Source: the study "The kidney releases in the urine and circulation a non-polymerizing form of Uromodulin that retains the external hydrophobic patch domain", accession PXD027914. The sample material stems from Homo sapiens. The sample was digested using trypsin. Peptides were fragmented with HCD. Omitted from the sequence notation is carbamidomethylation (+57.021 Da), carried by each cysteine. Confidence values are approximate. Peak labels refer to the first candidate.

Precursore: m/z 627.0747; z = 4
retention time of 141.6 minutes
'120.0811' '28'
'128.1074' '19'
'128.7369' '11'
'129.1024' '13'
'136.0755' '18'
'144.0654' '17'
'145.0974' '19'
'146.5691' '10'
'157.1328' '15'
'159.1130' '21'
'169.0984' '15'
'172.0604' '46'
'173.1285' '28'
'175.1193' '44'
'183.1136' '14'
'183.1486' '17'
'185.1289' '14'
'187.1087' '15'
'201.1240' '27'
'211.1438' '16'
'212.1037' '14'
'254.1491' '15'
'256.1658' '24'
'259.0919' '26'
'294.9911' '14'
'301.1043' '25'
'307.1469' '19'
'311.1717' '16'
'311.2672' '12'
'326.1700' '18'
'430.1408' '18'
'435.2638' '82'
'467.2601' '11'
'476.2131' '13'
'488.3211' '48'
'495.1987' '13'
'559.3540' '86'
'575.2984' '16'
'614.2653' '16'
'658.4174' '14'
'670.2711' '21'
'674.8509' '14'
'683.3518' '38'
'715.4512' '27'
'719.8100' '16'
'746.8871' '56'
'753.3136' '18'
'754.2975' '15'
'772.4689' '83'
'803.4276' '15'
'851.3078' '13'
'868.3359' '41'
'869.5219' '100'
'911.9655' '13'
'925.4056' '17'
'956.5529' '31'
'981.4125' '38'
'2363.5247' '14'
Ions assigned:
mz,ion
157.1328,int AL-CO
173.1285,a2
175.1193,y1
183.1136,b2-H2O
183.1486,int PL-CO
185.1289,int AL
201.1240,b2
211.1438,int PL
212.1037,int PGG
254.1491,b3-H2O
311.1717,int PGGV
326.1700,int DPL
435.2638,y9^2+
488.3211,y4
559.3540,y5
658.4174,y6
674.8509,y14^2+
715.4512,y7
746.8871,y16^2+
772.4689,y8
803.4276,y17^2+
869.5219,y9
956.5529,y10
Call: VTASDPLDTLGSEGALSPGGVASLLR + a sodium ion in place of a proton (+21.982 Da) (site open) [0.40]
Neutral mass: 2504.270 Da